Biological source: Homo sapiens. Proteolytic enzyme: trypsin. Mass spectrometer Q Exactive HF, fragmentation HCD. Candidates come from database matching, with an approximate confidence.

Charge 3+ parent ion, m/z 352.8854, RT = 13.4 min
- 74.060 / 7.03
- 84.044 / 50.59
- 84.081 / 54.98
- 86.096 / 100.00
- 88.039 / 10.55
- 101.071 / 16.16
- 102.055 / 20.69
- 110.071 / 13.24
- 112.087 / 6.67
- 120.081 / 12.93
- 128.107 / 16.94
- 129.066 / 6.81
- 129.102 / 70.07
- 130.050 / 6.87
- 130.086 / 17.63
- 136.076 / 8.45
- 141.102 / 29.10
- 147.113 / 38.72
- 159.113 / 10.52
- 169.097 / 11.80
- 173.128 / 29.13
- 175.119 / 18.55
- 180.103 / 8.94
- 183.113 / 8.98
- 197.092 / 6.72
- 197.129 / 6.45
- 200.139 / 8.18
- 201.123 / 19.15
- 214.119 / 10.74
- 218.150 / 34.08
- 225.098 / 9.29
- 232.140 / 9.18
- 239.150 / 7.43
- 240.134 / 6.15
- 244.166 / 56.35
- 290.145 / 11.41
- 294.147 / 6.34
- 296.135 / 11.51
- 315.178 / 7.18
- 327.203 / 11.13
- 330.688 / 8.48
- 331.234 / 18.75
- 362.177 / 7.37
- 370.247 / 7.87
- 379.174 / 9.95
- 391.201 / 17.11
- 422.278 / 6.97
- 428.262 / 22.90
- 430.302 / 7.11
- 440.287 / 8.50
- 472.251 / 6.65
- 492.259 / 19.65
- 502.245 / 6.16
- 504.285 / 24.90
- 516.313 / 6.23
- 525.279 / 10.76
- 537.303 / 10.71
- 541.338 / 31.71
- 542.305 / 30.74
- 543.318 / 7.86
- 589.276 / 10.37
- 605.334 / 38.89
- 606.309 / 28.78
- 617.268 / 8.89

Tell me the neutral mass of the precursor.
Result 1055.634 Da; calc: (m/z − 1.00728) × 3.

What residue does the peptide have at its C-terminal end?
Lysine, symbol K.

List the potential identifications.
KQLEQVIAK [0.99]

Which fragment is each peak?
y1^2 at 74.060 | Imm-E-H2O at 84.044 | Imm-K-NH3 at 84.081 | Imm-L/I at 86.096 | Imm-Q at 101.071 | Imm-E at 102.055 | b2-H2O^2 at 120.081 | y1-H2O at 129.102 | y1-NH3 at 130.086 | y1 at 147.113 | y2-H2O at 200.139 | y2-NH3 at 201.123 | y2 at 218.150 | b2-H2O at 239.150 | b2-NH3 at 240.134 | y3 at 331.234 | b3 at 370.247 | y4 at 430.302 | y5-NH3 at 541.338